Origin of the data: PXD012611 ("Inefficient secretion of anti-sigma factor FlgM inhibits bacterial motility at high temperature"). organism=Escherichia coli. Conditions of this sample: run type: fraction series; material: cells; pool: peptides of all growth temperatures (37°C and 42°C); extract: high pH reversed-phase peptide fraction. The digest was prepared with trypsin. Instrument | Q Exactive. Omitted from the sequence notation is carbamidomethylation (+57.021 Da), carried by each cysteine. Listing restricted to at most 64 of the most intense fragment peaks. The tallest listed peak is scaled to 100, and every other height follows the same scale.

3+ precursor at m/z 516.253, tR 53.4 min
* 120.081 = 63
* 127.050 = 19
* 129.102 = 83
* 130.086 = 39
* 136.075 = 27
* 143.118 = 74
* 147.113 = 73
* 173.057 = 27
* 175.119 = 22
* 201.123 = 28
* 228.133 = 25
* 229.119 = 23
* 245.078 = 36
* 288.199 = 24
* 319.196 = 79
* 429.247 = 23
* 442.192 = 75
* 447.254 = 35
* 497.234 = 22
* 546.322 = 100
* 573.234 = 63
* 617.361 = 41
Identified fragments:
| m/z | ion |
|---|---|
| 147.113 | y1 |
| 319.196 | y3 |
| 447.254 | y4 |
| 546.322 | y5 |
| 617.361 | y6 |
| 442.192 | b4 |
| 573.234 | b5 |
| 129.102 | y1-H2O |
| 130.086 | y1-NH3 |
| 201.123 | y2-NH3 |
| 429.247 | y4-H2O |
| 228.133 | int. VQ |
| 229.119 | int. ID |
| 245.078 | int. DE |
Suggested sequence: SPQEMIDEAVQTAK (99%)
Modified residues: none
Formula: C64H107N17O25S
Matched intensity: 72%
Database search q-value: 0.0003
Protein match: Periplasmic beta-glucosidase (bglX, P33363)
Protein positions: 487-500
Precursor neutral mass: 1545.737 Da